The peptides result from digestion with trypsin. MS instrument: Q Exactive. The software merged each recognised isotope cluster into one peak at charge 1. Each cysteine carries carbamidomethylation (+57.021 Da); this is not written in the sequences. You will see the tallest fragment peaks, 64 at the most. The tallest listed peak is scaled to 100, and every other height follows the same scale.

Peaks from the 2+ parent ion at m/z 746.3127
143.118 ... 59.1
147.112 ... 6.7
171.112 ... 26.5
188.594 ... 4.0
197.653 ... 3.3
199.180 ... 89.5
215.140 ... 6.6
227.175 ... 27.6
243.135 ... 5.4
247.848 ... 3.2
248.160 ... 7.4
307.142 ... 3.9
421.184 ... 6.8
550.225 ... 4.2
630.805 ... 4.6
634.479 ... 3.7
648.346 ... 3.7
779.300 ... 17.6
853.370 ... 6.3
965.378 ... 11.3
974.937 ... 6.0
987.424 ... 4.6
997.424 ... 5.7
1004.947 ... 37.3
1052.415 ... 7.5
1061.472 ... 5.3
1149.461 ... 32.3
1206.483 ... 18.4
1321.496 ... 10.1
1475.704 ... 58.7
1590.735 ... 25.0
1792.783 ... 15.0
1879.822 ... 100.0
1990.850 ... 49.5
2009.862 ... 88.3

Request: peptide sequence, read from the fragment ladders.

The precursor ion at m/z 746.3127 carries charge 2+, so its neutral mass is 1490.611 Da.

Take water plus a proton (19.018) as the start and read the y series from the C-terminus:
y1 147.112: +128.094 = K
y2 307.142: +160.030 = C(+57.02)
y3 421.184: +114.042 = N
y4 550.225: +129.041 = E
y6 779.300: +229.075 = a gap that fits D + N (order open)
y7 965.378: +186.078 = W
y8 1052.415: +87.037 = S
y9 1149.461: +97.046 = P
y10 1206.483: +57.022 = G
y11 1321.496: +115.013 = D
What remains between the final y ion and the whole peptide (MH+)? 170.12 = a gap that fits A + V, or G + L/I (order open)

Result: <gap 170.12>DGPSW<gap 229.075>ENCK, incomplete where a mass is shown.

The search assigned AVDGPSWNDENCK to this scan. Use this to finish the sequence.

- AV: calculated 170.106, observed 170.12
- ND: calculated 229.070, observed 229.075
The peptide's calculated mass is 1490.610 Da.

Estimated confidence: very high
Marked peaks: 143.12 is a2 | 147.11 is y1 | 171.11 is b2 | 307.14 is y2 | 421.18 is y3 | 550.23 is y4 | 779.30 is y6 | 965.38 is y7 | 1052.42 is y8 | 1149.46 is y9 | 1206.48 is y10 | 1321.50 is y11